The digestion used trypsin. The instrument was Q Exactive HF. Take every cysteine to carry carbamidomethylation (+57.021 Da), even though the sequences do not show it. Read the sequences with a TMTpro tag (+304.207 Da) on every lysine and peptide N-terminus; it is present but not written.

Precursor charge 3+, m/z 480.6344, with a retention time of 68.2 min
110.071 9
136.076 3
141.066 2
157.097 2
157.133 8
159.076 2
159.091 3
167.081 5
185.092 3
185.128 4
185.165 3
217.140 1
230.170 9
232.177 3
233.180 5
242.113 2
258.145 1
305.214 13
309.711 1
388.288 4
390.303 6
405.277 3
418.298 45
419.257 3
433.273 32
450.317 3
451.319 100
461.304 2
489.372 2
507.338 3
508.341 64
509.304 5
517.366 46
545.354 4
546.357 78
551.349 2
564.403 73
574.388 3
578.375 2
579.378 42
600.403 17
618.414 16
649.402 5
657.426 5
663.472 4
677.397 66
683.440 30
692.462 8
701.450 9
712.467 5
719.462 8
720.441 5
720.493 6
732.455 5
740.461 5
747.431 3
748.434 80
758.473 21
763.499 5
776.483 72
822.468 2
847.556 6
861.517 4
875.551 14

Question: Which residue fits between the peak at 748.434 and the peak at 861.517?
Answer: The gap amounts to 113.083; the matching residue is leucine or isoleucine (L/I) at residue mass 113.084.

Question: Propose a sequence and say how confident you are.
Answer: QLMALAGK [0.99]

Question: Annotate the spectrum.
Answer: 451.319 [y1] | 508.341 [y2] | 579.378 [y3] | 692.462 [y4] | 763.499 [y5] | 433.273 [b1] | 546.357 [b2] | 677.397 [b3] | 748.434 [b4] | 861.517 [b5] | 405.277 [a1] | 649.402 [a3] | 720.441 [a4] | 157.133 [AL-CO internal] | 185.128 [AL internal] | 305.214 [intact tag]

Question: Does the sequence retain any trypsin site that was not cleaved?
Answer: No, none.